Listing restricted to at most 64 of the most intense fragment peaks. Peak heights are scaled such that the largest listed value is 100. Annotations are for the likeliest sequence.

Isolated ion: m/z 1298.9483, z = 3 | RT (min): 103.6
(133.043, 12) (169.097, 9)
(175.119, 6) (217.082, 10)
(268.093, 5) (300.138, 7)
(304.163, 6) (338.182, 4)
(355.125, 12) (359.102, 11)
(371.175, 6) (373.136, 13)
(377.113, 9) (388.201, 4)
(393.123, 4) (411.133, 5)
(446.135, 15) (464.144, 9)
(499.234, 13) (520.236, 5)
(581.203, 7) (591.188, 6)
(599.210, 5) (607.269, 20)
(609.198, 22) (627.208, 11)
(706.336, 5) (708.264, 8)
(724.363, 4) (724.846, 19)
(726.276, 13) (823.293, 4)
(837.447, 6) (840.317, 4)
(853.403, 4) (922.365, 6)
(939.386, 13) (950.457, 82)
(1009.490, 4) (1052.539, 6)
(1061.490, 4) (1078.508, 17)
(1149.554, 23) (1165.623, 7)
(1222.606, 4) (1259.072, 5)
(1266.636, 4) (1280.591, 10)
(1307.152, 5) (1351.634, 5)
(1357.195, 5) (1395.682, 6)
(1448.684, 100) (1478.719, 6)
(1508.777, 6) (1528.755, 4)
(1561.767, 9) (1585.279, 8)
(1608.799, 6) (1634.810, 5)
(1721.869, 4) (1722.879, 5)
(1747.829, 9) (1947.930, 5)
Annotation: y1 175.119, y2 304.163, y4 520.236, y5 607.269, y6 706.336, y7 853.403, y8 950.457, y9 1078.508, y10 1149.554, y11 1280.591, y12 1351.634, y13 1448.684, y13++ 724.846, y14 1561.767, y16 1747.829, y18 1947.930, y25++ 1307.152, y28++ 1478.719, b7 939.386, y9-NH3 1061.490, b7-NH3 922.365, int. PA 169.097, int. SE 217.082, int. PAM 300.138, int. ISH 338.182, int. PAMA 371.175, int. PAMAQ 499.234, Imm-C(cam) 133.043
Putative peptide: [Carbamyl]-SC[Carbamidomethyl]GFC[Carbamidomethyl]RKEDVSGAISHLSLGEIPAMAQPFVSSEER (99%)
Organism: Homo sapiens
Neutral mass: 3893.823 Da

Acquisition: The sample was prepared from Homo sapiens. Sample conditions: material: kidney tissue; method: LC-MS/MS, Q Exactive HF. The fragments were produced by HCD.